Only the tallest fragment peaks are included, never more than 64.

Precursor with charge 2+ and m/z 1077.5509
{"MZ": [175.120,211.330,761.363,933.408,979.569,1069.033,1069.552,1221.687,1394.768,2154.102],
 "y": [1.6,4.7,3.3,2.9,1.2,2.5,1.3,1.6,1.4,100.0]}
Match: VFNREDGDELPPGVNQLVR
Estimated probability: 0.60
Not ruled out: something else (0.40)
Fragment annotation:
175.120 → y(1)
979.569 → y(9)
1221.687 → y(11)
761.363 → b(6)
933.408 → b(8)
1069.033 → parent-17^2
2154.102 → parent

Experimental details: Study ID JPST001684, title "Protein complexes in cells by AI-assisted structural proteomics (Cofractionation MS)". The sample under study is from Bacillus subtilis subsp. subtilis str. 168. The sample: strain: 168. Proteins were proteolysed with trypsin. Source instrument: Q Exactive.